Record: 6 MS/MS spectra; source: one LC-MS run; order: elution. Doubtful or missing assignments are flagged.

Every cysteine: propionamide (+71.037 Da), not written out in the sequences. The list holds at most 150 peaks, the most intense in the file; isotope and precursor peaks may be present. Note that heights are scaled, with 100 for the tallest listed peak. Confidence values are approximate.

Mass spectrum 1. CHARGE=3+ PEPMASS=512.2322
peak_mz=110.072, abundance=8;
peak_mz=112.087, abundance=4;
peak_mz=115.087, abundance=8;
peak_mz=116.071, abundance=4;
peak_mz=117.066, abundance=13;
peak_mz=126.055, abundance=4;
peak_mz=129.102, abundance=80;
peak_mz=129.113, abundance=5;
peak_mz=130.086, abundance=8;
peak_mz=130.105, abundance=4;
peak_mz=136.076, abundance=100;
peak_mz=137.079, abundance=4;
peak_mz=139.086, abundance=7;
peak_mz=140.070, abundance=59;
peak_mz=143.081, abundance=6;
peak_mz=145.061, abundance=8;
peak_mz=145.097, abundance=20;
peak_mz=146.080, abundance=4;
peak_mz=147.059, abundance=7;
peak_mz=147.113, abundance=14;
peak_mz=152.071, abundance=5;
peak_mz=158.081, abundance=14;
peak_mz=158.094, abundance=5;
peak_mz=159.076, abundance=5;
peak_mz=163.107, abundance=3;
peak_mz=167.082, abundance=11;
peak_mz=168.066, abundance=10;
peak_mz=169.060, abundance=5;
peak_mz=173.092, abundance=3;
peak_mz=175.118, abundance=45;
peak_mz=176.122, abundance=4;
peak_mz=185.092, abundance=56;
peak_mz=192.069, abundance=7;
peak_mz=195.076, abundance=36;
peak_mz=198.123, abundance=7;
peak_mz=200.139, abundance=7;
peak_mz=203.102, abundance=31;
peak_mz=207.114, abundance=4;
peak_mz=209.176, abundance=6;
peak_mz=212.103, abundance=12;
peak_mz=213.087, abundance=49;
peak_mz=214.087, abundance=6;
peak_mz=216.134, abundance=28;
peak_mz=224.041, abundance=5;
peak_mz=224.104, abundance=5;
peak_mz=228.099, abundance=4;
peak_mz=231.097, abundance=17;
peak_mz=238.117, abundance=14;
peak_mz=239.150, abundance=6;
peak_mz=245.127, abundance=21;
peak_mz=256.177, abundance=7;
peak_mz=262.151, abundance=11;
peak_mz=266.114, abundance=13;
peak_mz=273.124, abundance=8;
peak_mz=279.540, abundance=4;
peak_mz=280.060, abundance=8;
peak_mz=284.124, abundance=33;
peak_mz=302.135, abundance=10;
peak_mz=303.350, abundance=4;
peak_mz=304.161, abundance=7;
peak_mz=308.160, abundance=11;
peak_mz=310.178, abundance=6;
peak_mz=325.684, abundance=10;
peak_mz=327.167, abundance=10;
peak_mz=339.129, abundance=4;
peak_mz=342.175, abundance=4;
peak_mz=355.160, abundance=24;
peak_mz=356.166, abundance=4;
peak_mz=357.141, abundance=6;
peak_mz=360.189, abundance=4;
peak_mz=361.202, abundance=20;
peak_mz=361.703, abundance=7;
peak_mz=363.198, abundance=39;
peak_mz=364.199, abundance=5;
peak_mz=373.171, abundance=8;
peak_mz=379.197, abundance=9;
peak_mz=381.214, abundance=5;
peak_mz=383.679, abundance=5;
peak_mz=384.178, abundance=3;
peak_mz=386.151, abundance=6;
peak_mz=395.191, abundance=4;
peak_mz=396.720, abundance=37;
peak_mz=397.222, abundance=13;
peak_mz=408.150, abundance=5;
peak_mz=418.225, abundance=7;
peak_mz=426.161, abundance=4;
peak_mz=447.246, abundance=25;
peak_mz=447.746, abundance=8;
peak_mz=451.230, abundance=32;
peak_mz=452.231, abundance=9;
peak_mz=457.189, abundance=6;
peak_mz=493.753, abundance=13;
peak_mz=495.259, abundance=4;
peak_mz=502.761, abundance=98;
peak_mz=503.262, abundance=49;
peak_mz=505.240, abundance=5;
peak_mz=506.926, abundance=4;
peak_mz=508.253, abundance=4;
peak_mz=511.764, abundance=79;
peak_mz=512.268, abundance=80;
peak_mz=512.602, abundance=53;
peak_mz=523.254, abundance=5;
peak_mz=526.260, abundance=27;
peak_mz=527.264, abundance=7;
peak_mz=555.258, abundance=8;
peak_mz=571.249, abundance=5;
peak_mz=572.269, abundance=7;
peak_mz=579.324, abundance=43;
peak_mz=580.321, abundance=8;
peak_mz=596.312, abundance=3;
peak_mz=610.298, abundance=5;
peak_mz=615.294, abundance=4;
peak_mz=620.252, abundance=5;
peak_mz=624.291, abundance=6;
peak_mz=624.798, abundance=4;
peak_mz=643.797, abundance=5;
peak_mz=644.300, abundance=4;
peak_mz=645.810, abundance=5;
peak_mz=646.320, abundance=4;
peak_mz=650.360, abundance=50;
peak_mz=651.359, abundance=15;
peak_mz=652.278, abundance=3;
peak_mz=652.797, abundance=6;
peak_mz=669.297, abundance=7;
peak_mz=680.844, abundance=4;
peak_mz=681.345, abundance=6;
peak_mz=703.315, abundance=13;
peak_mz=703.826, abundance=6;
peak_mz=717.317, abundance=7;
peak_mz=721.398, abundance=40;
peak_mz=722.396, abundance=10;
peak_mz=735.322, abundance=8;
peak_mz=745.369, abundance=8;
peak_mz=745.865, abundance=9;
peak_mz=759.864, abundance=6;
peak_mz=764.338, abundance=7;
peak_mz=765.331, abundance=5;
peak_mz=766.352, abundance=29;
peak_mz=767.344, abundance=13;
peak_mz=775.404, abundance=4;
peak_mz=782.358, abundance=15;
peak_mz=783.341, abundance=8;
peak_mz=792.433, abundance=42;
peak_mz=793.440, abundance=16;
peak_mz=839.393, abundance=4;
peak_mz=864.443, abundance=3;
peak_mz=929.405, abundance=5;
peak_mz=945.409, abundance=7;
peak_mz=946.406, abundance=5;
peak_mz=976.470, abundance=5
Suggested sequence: KSCQFSNMSFER
Probability correct: 0.60
Observed mass: 1533.675 Da
Fragment assignments:
| m/z | ion |
|---|---|
| 112.087 | imm R-NH3 |
| 129.113 | imm R |
| 158.094 | y(1)-NH3 |
| 175.118 | y(1) |
| 176.122 | y(1) isotope |
| 198.123 | b(2)-H2O |
| 216.134 | b(2) |
| 304.161 | y(2) |
| 451.230 | y(3) |
| 452.231 | y(3) isotope |
| 652.278 | y(5)-NH3 |
| 669.297 | y(5) |
| 765.331 | y(6)-H2O |
| 783.341 | y(6) |
Looks chimeric with: ETAAAKFER [z=2] - b(2) 231.097, b(3) 302.135, b(4) 373.171, y(4) 579.324, y(5) 650.360, y(6) 721.398, y(7) 792.433

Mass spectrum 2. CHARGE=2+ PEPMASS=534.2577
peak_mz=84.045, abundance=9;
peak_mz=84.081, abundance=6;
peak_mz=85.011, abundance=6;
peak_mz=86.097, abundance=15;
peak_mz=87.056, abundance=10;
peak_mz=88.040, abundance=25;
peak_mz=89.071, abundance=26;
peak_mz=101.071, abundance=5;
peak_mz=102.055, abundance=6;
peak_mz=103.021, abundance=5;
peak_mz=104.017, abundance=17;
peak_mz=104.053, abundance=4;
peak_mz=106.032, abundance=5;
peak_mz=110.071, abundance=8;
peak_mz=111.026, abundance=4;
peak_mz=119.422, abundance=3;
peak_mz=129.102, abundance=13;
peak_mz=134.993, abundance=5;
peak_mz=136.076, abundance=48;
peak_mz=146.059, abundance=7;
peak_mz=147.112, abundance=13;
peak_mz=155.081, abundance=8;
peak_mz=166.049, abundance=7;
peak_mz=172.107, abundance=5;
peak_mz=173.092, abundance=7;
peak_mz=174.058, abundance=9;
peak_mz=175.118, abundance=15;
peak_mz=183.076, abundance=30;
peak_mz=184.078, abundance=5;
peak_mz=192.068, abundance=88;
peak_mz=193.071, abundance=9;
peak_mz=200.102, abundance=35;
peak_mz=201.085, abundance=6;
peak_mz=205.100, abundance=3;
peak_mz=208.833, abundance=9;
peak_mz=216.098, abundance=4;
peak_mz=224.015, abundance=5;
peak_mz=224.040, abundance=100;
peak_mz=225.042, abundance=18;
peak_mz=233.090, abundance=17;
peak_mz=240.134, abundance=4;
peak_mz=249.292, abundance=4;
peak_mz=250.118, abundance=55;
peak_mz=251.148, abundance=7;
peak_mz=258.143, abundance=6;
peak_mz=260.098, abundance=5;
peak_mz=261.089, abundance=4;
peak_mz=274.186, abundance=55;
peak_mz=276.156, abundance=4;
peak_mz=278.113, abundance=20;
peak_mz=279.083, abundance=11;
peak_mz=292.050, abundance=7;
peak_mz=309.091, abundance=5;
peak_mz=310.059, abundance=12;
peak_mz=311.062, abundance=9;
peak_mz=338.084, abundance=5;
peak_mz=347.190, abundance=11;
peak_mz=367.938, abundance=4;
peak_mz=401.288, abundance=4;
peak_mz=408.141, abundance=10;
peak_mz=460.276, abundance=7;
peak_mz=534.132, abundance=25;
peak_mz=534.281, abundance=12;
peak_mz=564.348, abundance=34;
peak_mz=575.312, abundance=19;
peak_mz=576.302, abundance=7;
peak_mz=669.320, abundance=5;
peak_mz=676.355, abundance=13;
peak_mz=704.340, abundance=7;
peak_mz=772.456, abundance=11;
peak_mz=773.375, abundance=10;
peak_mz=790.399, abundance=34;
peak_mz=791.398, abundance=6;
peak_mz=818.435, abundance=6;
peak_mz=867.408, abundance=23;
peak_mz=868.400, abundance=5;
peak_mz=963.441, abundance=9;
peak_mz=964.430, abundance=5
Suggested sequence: NYNTSVDVR
Probability correct: 0.85
Modifications: none
Protein's organism: Mus musculus
Observed mass: 1066.501 Da
Fragment assignments:
| m/z | ion |
|---|---|
| 87.056 | a(1) |
| 88.040 | imm D |
| 136.076 | imm Y |
| 175.118 | y(1) |
| 250.118 | a(2) |
| 261.089 | b(2)-NH3 |
| 274.186 | y(2) |
| 278.113 | b(2) |
| 575.312 | y(5) |
| 676.355 | y(6) |
| 773.375 | y(7)-NH3 |
| 790.399 | y(7) |
| 791.398 | y(7) isotope |

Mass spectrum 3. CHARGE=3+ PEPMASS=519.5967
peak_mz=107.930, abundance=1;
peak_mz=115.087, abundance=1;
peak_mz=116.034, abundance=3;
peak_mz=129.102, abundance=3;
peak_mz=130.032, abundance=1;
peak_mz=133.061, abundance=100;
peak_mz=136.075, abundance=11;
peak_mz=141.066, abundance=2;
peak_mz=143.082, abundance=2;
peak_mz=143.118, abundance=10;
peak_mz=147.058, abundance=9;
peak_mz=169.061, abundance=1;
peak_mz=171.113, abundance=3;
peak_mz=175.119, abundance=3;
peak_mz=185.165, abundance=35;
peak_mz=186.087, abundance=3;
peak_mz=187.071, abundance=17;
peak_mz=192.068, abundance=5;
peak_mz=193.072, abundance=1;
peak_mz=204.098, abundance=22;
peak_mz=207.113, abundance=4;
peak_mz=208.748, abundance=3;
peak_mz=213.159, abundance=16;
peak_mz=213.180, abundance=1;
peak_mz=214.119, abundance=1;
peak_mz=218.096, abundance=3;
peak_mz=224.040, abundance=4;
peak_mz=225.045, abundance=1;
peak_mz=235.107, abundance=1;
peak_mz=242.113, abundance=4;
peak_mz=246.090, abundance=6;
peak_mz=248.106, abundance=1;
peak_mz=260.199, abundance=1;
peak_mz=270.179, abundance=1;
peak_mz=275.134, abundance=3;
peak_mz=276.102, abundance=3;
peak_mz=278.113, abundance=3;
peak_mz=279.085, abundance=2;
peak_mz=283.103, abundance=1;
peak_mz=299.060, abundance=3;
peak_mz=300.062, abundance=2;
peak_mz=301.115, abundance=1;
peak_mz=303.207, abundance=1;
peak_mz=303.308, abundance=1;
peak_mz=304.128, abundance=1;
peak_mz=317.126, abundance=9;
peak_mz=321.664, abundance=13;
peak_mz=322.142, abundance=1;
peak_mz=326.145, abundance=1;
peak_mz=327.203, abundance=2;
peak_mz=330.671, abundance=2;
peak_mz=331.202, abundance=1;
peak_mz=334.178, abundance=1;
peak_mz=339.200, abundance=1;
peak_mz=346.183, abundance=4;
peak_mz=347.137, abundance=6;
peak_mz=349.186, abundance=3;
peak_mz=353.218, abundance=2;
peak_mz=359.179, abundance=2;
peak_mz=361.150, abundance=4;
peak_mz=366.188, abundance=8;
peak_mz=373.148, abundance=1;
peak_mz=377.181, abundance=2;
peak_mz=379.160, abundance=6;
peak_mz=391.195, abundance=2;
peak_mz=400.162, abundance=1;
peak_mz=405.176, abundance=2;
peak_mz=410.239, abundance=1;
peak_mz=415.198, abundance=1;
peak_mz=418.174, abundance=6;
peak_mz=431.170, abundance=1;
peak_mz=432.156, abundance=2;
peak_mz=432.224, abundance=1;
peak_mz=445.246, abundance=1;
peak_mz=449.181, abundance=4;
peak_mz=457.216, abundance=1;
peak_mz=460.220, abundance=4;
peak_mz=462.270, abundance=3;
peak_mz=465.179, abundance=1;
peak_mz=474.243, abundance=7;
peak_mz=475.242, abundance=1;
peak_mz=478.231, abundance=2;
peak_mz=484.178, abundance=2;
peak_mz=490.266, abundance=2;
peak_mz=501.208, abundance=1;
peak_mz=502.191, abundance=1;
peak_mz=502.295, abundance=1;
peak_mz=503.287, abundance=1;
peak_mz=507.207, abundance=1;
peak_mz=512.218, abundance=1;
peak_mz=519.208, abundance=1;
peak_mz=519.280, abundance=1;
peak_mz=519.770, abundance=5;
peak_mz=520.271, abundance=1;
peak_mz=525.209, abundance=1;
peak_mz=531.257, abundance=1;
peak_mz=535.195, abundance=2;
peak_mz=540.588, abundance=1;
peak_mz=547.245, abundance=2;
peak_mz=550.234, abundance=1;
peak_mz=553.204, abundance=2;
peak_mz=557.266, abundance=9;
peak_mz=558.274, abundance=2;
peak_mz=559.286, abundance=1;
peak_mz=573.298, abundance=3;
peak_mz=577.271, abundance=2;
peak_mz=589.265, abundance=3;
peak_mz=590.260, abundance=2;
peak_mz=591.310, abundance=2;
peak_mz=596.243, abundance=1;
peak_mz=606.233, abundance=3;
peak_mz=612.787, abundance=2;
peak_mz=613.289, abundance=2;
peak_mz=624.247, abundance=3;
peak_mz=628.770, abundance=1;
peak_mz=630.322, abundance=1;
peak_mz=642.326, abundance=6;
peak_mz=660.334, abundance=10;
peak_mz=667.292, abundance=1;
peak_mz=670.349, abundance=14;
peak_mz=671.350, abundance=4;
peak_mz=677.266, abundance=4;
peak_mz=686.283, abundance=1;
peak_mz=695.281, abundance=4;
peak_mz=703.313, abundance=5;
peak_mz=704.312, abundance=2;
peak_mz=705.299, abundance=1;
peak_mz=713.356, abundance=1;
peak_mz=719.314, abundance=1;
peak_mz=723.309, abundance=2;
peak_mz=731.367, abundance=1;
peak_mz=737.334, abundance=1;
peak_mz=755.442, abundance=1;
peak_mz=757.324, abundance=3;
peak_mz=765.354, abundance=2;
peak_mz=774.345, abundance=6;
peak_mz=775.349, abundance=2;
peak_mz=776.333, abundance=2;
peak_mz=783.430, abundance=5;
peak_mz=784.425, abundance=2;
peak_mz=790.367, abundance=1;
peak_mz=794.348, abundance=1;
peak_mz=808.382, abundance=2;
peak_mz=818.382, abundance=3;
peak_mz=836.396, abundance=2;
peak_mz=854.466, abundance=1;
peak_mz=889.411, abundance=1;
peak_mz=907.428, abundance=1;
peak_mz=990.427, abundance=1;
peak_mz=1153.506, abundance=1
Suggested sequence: no reliable match
Observed mass: 1555.768 Da

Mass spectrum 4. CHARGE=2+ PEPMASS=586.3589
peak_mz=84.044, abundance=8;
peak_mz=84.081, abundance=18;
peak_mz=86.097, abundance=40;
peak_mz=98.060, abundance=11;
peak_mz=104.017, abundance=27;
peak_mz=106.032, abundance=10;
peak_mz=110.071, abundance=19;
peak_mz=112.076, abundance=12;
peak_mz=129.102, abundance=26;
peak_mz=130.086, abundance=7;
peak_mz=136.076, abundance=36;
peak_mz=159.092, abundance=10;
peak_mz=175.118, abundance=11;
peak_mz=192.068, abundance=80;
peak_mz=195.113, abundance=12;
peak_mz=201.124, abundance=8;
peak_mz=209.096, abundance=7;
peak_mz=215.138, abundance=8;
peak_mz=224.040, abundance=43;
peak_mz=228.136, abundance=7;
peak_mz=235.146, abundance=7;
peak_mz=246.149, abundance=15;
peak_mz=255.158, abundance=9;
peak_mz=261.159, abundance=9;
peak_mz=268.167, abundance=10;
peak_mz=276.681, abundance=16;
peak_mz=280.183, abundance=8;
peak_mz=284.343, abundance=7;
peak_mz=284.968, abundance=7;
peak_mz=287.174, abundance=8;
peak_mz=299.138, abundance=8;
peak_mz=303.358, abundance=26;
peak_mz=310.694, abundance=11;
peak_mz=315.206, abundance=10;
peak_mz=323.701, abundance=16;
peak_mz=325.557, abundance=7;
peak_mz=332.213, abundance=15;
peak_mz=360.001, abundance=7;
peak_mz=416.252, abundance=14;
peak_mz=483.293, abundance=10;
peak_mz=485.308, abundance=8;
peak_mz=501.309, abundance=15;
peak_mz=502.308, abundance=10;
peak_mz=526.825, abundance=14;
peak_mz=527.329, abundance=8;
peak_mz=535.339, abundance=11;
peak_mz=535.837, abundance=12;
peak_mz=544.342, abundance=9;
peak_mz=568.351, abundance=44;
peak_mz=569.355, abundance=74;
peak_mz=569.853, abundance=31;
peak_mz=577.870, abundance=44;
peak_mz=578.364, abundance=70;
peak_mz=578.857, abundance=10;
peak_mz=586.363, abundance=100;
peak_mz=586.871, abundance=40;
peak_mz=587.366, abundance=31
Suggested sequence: no peptide assigned
Observed mass: 1170.703 Da

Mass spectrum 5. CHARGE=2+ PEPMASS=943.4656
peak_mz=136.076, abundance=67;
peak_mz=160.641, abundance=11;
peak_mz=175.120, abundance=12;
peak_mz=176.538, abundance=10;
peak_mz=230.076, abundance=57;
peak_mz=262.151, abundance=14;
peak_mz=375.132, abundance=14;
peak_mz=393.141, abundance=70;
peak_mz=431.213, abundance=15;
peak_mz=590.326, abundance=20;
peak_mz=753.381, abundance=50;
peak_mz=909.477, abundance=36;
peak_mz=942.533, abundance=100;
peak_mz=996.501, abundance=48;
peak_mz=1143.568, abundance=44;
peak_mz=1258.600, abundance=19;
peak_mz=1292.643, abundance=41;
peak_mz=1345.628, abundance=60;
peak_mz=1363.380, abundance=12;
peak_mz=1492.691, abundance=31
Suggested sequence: unknown
Observed mass: 1884.917 Da

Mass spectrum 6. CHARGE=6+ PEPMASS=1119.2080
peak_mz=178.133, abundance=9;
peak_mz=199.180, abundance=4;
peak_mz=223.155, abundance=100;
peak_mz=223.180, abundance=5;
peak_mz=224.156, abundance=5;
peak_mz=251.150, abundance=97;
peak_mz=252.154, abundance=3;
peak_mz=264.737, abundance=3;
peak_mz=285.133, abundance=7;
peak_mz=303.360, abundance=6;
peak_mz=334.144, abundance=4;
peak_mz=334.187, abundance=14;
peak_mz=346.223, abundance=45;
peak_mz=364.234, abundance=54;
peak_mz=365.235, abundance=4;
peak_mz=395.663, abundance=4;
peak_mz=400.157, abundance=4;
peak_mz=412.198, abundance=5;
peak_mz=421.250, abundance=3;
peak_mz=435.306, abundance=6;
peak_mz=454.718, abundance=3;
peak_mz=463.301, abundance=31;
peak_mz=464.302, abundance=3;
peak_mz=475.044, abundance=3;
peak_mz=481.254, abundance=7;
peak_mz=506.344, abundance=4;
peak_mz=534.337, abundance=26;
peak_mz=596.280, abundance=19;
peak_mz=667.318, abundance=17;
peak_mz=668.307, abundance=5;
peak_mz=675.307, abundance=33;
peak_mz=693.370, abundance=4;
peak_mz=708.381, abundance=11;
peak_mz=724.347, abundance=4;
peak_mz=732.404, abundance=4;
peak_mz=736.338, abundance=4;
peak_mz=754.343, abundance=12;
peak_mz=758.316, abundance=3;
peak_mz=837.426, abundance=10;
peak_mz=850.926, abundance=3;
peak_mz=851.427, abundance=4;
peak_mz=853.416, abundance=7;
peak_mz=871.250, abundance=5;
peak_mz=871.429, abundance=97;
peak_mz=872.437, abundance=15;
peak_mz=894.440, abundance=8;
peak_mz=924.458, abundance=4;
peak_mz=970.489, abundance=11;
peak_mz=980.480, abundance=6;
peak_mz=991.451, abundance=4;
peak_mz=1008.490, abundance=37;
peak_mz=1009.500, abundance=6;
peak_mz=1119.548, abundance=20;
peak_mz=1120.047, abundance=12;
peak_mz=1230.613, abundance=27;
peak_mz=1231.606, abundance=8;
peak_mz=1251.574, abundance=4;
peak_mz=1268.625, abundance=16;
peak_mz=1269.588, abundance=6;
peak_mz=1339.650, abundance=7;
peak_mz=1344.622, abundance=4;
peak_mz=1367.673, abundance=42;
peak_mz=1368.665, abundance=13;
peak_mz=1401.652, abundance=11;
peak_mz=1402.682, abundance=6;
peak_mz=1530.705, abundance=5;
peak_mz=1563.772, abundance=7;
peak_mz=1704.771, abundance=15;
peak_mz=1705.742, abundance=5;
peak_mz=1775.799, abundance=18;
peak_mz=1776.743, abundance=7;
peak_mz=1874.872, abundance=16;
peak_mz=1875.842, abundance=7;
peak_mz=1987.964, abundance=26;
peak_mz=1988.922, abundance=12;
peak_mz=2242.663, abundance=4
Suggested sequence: no peptide assigned
Observed mass: 6709.204 Da
Part of the spectrum fits: HIIVACEGNPYVPVHFDASV [z=2] - b(2) 251.150, b(3) 364.234, b(4) 463.301, b(5) 534.337, y(6) 675.307, b(6) 708.381, b(7) 837.426, y(8) 871.429, b(9) 1008.490, y(11) 1230.613, b(12) 1367.673, y(15) 1704.771, y(16) 1775.799, y(17) 1874.872, y(18) 1987.964

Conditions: Origin (species): Mus musculus. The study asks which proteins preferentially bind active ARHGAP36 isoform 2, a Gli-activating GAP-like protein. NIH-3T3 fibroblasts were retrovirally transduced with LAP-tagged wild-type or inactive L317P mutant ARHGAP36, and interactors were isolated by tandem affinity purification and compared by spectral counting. Experimental condition: strain: NIH-3T3; material: fibroblast cells; treatment: retroviral transduction of ARHGAP36-LAP; time: 24 hours after transduction; medium: DMEM with 10% calf serum; extract: LAP tandem affinity purification (anti-GFP and S-protein beads), on-bead digest. The proteins underwent trypsin digestion.